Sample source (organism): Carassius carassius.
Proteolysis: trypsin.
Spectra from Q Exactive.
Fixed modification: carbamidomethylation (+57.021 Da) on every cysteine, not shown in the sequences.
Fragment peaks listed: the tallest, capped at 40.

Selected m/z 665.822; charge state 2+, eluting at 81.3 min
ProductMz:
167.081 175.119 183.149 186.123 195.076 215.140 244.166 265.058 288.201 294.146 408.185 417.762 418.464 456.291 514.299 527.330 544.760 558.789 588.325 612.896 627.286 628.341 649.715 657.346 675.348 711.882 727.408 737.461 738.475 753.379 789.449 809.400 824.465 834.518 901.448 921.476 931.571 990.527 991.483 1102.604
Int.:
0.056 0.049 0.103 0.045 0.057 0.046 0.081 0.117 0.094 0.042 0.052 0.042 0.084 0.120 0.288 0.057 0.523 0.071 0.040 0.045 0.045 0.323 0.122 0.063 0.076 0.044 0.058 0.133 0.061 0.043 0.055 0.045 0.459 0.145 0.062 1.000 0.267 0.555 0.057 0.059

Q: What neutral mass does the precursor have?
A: 1329.629 Da, found by subtracting 1.00728 from the m/z and multiplying the difference by 2.

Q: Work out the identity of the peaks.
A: y1 +R = 175.119, y2 +L = 288.201, y4 +PE = 514.299, y5 +N = 628.341, y6 +V = 727.408, y7 +P = 824.465, y9^2+ +PS(ph) = 544.760, y9-98 = 990.527, a2 = 215.140, internal PS(ph) = 265.058

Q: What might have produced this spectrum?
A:
#1 ELPS(ph)PVNPELR | 0.99

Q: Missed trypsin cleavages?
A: It has none.